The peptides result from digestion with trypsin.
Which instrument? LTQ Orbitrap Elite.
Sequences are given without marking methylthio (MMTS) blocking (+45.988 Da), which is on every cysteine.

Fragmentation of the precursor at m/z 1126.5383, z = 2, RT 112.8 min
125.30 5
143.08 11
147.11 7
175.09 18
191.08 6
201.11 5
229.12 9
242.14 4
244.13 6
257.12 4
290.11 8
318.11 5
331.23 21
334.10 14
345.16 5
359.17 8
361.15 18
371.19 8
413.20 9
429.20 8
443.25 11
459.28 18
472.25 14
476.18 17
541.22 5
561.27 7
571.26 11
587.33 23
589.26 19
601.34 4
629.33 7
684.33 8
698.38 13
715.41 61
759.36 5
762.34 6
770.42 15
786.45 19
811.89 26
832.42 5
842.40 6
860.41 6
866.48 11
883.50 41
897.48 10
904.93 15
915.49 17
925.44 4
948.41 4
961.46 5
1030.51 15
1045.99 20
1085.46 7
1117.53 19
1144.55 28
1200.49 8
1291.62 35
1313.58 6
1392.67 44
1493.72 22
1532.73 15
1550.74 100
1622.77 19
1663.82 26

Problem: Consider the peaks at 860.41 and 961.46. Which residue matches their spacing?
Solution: They sit 101.05 apart, and that matches threonine (T) (residue mass 101.05).

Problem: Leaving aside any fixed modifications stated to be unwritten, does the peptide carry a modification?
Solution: Yes, this peptide carries dioxidation on W3.

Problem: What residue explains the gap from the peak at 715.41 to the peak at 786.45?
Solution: Between the peaks lies a gap of 71.04, matching alanine (A), for which the residue mass is 71.04.

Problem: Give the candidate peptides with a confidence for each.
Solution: AAW[Dioxidation]DLLGTTFNDEAQQQLAK (prob. 90%)

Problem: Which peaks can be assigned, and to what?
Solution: {"y14": 1550.74, "y6": 715.41, "y12": 1392.67, "y11": 1291.62, "y10": 1144.55, "y15": 1663.82, "y13": 1493.72, "parent-H2O++": 1117.53, "b5": 589.26, "y7": 786.45, "b3": 361.15, "y8": 915.49, "b4": 476.18, "y9": 1030.51, "y14-H2O": 1532.73, "int(W[Dioxidation]D)": 334.10, "y6-NH3": 698.38, "b2": 143.08, "y8-H2O": 897.48, "int(DL)": 229.12, "b6-H2O": 684.33, "int(AW[Dioxidation])": 290.11, "y1": 147.11, "b8": 860.41, "b8-H2O": 842.40, "b9": 961.46, "y15++": 832.42, "b7": 759.36, "int(QQ)": 257.12}

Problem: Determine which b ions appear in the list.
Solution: b2, b3, b4, b5, b7, b8 and b9.

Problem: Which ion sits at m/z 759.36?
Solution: m/z 759.36, ion b7, the first 7 residues (AAWDLLG), charge 1+.

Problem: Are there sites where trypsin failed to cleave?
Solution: It has none.